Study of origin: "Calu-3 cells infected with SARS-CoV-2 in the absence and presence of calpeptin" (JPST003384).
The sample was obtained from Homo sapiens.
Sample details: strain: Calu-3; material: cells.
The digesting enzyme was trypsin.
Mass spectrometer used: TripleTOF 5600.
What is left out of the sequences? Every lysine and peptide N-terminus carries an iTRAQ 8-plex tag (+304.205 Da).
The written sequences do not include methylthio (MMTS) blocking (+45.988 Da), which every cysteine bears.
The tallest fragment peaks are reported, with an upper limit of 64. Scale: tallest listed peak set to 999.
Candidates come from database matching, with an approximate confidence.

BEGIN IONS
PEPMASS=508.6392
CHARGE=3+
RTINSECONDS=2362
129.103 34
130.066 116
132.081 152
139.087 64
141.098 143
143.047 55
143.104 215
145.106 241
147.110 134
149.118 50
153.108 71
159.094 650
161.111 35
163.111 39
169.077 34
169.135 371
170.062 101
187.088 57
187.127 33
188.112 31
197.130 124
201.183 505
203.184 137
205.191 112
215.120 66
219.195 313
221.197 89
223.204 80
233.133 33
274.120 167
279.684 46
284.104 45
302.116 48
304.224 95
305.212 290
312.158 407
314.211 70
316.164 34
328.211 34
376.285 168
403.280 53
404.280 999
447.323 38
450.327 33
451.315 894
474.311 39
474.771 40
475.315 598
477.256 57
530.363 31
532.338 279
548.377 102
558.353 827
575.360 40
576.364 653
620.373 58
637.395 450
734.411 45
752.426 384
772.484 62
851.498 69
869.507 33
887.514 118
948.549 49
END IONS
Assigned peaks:
- 451.315: y1 +K
- 637.395: y2 +W
- 752.426: y3 +D
- 851.498: y4 +V
- 948.549: y5 +P
- 474.771: y5^2
- 404.280: b1 +V
- 475.315: b2 +A
- 576.364: b3 +T
- 772.484: b5 +PV
- 887.514: b6 +D
- 620.373: y2-NH3
- 734.411: y3-H2O
- 558.353: b3-H2O
- 869.507: b6-H2O
- 376.285: a1
- 447.323: a2
- 548.377: a3
- 169.135: int. PV-CO
- 197.130: int. PV
- 159.094: immonium W
- 305.212: tag ion
Top candidate: VATPVDWK
Estimated probability: 0.99
Mods: only the fixed ones; Formula: C57[13C]14H114N16[15N]2O18; Monoisotopic mass: 1522.8969 Da; Mass error: -0.7 ppm; Share of listed intensity explained: 61%; Bonds covered: 7 of 7; Source protein: Peroxiredoxin-6 (PRDX6, P30041); Protein positions: 175-182; Order not shown by the fragments: none